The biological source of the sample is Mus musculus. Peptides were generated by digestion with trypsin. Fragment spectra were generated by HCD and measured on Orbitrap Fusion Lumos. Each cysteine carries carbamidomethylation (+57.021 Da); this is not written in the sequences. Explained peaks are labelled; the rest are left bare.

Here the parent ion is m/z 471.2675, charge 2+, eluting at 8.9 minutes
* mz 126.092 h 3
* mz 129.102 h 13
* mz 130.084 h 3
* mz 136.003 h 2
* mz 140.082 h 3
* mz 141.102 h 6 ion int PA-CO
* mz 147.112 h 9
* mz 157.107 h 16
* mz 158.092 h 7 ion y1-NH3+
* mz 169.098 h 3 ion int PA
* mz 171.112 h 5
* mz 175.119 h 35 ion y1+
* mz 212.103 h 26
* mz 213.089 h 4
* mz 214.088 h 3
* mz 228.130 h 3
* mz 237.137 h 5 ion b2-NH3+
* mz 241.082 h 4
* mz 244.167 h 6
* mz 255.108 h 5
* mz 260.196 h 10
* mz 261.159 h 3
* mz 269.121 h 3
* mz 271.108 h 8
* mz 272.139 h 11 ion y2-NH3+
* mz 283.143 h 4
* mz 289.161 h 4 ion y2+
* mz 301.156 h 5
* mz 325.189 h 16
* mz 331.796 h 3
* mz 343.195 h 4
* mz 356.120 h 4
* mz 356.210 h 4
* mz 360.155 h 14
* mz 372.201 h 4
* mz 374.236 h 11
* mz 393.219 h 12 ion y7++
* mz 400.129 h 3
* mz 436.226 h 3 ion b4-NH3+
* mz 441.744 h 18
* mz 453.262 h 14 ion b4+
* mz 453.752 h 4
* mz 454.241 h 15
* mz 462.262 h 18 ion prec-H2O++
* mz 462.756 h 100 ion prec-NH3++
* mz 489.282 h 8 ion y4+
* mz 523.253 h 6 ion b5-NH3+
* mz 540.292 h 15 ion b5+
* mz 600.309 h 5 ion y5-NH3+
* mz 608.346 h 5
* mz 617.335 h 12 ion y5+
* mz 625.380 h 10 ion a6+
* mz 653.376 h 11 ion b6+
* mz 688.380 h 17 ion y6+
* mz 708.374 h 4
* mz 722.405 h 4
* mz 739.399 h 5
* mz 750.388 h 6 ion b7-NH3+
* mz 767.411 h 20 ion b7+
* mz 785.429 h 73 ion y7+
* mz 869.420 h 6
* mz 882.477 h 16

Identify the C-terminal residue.
The residue is arginine (R).

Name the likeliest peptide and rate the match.
RPAQSINR
Assignment confidence: high

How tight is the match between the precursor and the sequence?
Theory gives m/z 471.2674; the error is then +0.2 ppm.

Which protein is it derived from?
THO complex subunit 4 (Alyref, O08583), residues 189 to 196.